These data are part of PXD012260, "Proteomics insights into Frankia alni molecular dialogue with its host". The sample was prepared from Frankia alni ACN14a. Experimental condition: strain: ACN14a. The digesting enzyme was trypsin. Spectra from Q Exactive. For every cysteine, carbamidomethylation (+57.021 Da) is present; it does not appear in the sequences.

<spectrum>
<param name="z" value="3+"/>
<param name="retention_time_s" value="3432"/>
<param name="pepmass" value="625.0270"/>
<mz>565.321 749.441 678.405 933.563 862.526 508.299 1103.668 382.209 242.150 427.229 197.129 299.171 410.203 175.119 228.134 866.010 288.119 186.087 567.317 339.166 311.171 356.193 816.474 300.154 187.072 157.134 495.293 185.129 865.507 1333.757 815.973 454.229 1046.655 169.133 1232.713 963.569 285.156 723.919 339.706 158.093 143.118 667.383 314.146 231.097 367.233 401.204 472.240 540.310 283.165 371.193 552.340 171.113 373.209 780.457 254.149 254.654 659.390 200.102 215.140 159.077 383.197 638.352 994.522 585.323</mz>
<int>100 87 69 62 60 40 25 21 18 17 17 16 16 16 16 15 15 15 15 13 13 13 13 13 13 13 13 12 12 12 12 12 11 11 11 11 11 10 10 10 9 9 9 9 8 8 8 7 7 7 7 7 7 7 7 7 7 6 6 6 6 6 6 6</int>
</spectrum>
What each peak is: {"175.119": "y(1)+", "508.299": "y(4)+", "254.654": "y(4)++", "565.321": "y(5)+", "283.165": "y(5)++", "678.405": "y(6)+", "339.706": "y(6)++", "749.441": "y(7)+", "862.526": "y(8)+", "933.563": "y(9)+", "1046.655": "y(10)+", "1103.668": "y(11)+", "552.340": "y(11)++", "1232.713": "y(12)+", "1333.757": "y(13)+", "667.383": "y(13)++", "723.919": "y(14)++", "242.150": "b(3)+", "356.193": "b(4)+", "427.229": "b(5)+", "540.310": "b(6)+", "158.093": "y(1)-NH3+", "339.166": "b(4)-NH3+", "410.203": "b(5)-NH3+", "994.522": "b(11)-NH3+", "143.118": "int. GL-CO", "157.134": "int. AL-CO", "159.077": "int. EG-CO", "171.113": "int. GL", "185.129": "int. AL", "186.087": "int. NA", "187.072": "int. EG", "197.129": "int. LT-H2O", "215.140": "int. LT", "228.134": "int. LN", "231.097": "int. TE", "285.156": "int. GLN", "288.119": "int. TEG", "299.171": "int. LNA", "300.154": "int. EGL", "371.193": "int. EGLA", "401.204": "int. LTEG"}
Assignment: AGLNALTEGLALALGPHVR, very strong, 99%
Theoretical neutral mass: 1872.0581 Da; Error: +0.6 ppm; Cleavages seen: 14 of 18; Protein match: 3-oxoacyl-[acyl-carrier protein] reductase (FRAAL3560, Q0RJV7); Residues: 168-186; Stretches of unproven order: A1-L3, P16-V18